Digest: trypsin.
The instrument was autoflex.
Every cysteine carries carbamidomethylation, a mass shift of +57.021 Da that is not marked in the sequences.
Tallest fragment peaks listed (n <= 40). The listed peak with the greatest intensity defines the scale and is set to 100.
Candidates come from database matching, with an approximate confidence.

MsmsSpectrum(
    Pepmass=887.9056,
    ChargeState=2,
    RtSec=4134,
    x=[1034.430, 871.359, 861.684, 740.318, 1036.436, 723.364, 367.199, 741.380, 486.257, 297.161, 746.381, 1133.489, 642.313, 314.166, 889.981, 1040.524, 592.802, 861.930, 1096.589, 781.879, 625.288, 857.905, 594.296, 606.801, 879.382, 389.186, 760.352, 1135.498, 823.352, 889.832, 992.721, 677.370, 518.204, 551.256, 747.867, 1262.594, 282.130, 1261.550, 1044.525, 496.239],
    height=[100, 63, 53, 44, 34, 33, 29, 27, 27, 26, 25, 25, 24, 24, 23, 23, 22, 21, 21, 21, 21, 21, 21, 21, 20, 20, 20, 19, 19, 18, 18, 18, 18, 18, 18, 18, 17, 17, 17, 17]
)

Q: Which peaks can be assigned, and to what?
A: 314.166: b3; 367.199: b4-H2O; 496.239: b5-H2O; 625.288: y4; 642.313: b6; 723.364: b7-H2O; 740.318: y5; 741.380: b7; 871.359: y6; 879.382: prec-NH3 2+; 1034.430: y7; 1133.489: y8; 1261.550: y9

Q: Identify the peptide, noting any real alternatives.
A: EALAEQVYMDWYEK (very strong, 99%)

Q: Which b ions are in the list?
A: b3, b6 and b7.